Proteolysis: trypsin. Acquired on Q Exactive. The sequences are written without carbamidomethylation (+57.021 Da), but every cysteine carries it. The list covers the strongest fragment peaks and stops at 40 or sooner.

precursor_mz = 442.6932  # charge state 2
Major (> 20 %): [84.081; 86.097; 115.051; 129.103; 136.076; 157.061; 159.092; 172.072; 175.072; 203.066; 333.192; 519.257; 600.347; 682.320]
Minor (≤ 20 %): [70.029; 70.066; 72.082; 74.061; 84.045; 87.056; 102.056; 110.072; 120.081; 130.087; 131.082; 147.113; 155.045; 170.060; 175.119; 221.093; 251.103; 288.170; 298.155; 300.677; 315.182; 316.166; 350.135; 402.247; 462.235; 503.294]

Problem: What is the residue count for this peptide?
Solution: The peptide is 7 residues long.

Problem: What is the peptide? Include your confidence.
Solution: SDYGEWK
Confidence: high

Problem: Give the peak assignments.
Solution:
- imm E-18, 84.045
- imm K-17, 84.081
- imm E, 102.056
- y1-18, 129.103
- y1-17, 130.087
- imm Y, 136.076
- y1, 147.113
- imm W, 159.092
- a2, 175.072
- b2, 203.066
- YG internal, 221.093
- y2-18, 315.182
- y2-17, 316.166
- y2, 333.192
- YGE internal, 350.135
- y3, 462.235
- y4, 519.257
- y5, 682.320

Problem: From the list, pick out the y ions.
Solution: y1, y2, y3, y4 and y5.